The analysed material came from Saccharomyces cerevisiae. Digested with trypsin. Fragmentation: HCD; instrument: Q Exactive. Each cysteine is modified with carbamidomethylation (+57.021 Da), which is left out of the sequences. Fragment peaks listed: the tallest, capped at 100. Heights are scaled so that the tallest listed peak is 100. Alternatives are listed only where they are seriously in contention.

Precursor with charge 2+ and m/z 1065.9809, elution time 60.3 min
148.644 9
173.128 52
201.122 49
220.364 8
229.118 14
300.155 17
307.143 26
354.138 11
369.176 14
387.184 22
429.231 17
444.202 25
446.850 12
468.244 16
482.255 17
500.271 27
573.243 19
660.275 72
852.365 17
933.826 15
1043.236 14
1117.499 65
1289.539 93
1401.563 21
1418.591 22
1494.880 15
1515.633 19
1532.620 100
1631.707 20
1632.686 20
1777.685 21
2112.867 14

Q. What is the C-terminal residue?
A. Lysine, written K.

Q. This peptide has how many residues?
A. It has 19 residues.

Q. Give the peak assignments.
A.
ion	m/z
y2	307.143
y3	444.202
y4	573.243
y5	660.275
y9	1117.499
y11	1289.539
y12	1418.591
y13	1532.620
y14	1631.707
b2	201.122
b4	429.231
b5	500.271
y12-17	1401.563
b5-18	482.255
a2	173.128
internal ID	229.118
internal IDA	300.155
internal SEH	354.138

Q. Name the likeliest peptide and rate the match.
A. {"SLIDAVNEGDSEQLSEHCK": "firm"}

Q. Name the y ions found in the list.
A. y2, y3, y4, y5, y9, y11, y12, y13 and y14.

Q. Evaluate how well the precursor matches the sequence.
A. theoretical_mz=1065.9840; error=-2.9 ppm.